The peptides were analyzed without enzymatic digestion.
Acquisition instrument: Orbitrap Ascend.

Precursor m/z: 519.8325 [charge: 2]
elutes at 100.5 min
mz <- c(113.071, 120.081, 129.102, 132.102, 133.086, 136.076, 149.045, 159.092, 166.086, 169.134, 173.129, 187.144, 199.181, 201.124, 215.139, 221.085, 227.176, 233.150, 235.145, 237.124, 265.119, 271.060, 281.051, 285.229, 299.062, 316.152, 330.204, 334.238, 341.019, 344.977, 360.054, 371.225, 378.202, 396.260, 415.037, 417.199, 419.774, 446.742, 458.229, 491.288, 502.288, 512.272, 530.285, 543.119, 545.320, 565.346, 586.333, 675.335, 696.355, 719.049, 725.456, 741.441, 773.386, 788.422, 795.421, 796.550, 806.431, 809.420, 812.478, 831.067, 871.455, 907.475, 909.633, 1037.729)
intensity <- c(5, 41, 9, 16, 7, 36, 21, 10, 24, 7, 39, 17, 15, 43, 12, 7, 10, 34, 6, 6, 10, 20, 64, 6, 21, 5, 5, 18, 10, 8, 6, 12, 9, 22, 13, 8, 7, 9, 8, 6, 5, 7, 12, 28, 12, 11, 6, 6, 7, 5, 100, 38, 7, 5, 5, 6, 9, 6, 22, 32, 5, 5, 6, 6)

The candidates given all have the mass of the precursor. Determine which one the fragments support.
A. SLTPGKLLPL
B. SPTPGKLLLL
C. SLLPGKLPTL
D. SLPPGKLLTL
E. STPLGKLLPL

C, i.e. SLLPGKLPTL.

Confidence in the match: 99%
Matched peaks: 132.102: y1, 173.129: a2, 201.124: b2, 215.139: y2-H2O, 233.150: y2, 330.204: y3, 396.260: internal-LPGK, 419.774: y8++, 725.456: y7